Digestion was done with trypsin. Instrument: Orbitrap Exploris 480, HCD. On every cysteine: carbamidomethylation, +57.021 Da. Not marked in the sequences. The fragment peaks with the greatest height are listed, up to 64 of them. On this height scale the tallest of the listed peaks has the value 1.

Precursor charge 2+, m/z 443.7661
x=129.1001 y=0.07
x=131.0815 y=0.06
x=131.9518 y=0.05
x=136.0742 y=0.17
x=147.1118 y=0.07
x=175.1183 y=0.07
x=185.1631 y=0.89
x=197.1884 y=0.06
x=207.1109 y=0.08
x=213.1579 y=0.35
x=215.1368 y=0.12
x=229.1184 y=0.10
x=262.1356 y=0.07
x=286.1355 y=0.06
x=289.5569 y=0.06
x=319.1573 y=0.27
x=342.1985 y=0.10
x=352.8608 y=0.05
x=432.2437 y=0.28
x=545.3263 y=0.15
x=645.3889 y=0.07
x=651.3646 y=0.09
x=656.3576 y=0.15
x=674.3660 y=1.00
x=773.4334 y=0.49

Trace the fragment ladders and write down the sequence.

Precursor (2+) at m/z 443.7661: neutral mass 885.518 Da.

Beginning at water plus a proton (19.018), read the y ions from the C-terminus:
y1 147.1118: +128.0940 = K
y2 262.1356: +115.0238 = D
y3 319.1573: +57.0217 = G
y4 432.2437: +113.0864 = L/I
y5 545.3263: +113.0826 = L/I
y6 674.3660: +129.0397 = E
y7 773.4334: +99.0674 = V
Gap from the last y ion to MH+: 113.09 = L/I

b ions, from the N-terminus, starting at a proton (1.007):
b2 213.1579: +212.1506 = possibly L/I + V
b3 342.1985: +129.0406 = E

The peptide matched here is IVEILGDK; its mass is calculated as 885.517 Da. Note that the steps do not separate L from I.

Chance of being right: 99%
Peak assignments:
y1-H2O 129.10
y1 147.11
a2 185.16
b2 213.16
internal-VE 229.12
y2 262.14
internal-LGD 286.14
y3 319.16
b3 342.20
y4 432.24
y5 545.33
y6-H2O 656.36
y6 674.37
y7 773.43